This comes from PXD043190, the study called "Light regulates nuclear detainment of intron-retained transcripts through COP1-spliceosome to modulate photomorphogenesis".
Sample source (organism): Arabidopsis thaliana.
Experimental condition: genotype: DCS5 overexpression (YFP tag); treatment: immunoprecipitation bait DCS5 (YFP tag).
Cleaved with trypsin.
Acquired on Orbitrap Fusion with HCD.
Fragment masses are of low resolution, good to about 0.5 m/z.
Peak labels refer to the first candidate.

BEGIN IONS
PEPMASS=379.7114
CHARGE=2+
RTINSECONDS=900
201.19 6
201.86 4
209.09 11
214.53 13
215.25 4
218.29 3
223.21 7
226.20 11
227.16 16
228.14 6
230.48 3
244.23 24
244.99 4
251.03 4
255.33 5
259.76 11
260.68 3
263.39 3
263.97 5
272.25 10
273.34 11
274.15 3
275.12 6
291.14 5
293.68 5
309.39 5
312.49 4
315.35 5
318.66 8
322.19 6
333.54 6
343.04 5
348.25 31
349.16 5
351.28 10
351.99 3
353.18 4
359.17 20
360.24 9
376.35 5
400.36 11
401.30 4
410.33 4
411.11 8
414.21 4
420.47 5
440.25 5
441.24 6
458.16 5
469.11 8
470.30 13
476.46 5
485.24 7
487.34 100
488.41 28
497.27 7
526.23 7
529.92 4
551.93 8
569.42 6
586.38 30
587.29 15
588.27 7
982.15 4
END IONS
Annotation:
y3 359.17
y4 487.34
b2 201.19
b4 400.36
a3 244.23
y2 or b3 272.25
b5-NH3 or y4-NH3 470.30
b4 isotope 401.30
y4 isotope 488.41
Proposed sequence: ISAQSPR [60%] / SALQSPR [25%]
More than one peptide fits the precursor and some of the fragments.
Precursor neutral mass: 757.408 Da